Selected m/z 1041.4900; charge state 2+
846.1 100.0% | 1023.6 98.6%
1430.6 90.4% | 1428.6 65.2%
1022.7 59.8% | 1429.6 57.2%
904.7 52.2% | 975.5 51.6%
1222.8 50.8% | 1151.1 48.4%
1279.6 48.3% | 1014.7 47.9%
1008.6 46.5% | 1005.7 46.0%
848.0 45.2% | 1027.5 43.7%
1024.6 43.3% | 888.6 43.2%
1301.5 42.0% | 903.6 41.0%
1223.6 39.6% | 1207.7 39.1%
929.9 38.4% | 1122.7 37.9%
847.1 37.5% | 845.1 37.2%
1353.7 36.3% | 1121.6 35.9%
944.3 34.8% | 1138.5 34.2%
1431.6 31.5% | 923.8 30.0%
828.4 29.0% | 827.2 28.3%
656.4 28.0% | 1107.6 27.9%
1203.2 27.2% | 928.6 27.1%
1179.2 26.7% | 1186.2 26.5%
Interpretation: IC[Carbamidomethyl]HQIEYYFGDFNLPR[Label:13C(6)15N(4)] (confidence 90%)
Elemental formula: C90[13C]6H134N20[15N]4O26S
Cleavages seen: 6 of 15
Observed mass: 2080.965 Da
Matched peaks:
656.4 → y5
828.4 → y7 +GD
975.5 → y8 +F
1138.5 → y9 +Y
1301.5 → y10 +Y
1430.6 → y11 +E
944.3 → b7
1107.6 → b8 +Y
1431.6 → y11 isotope

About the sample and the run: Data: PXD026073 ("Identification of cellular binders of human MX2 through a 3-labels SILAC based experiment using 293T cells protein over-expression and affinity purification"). The sample material stems from Homo sapiens. Sample conditions: strain: 293T; material: cell lysate; extract: streptavidin affinity purification. The digesting enzyme was trypsin. MS instrument: LTQ Orbitrap Velos. Fragment tolerance: 0.5 m/z.